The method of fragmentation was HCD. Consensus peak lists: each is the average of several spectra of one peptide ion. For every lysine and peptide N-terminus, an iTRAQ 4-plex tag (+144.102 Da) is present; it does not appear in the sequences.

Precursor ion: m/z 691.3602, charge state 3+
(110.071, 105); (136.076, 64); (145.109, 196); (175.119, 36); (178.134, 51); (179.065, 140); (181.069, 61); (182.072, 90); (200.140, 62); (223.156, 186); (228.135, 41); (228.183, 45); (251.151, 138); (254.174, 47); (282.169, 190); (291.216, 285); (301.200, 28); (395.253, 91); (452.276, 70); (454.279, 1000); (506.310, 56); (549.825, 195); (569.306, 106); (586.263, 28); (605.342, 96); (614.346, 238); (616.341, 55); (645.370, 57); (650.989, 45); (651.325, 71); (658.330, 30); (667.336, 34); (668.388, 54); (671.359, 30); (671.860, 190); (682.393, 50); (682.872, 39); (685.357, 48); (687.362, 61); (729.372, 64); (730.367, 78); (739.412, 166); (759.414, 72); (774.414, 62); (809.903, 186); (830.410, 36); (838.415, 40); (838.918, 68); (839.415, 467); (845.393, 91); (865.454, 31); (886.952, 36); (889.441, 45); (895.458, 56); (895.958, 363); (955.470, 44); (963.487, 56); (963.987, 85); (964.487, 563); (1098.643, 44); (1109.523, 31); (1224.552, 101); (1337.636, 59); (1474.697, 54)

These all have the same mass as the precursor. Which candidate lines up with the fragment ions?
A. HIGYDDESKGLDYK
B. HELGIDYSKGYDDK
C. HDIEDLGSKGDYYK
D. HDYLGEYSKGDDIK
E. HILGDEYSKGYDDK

(A)
Ion matches (b and y): 20 for A, 3 for B, 6 for C, 7 for D and 5 for E.

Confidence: 99%
Ion assignments: 110.071: imm(H), 136.076: imm(Y), 145.109: intact tag, 254.174: a1, 282.169: b1, 291.216: y1, 395.253: b2, 452.276: b3, 454.279: y2, 506.310: y6(2+), 549.825: y7(2+), 569.306: y3, 605.342: y8-18(2+), 614.346: y8(2+), 658.330: b9-18(2+), 667.336: b9(2+), 671.860: y9(2+), 682.393: y4, 685.357: prec-18(3+), 729.372: y10(2+), 730.367: b5, 739.412: y5, 809.903: b12(2+), 830.410: y12-18(2+), 839.415: y12(2+), 845.393: b6, 886.952: y13-18(2+), 895.958: y13(2+), 1098.643: y7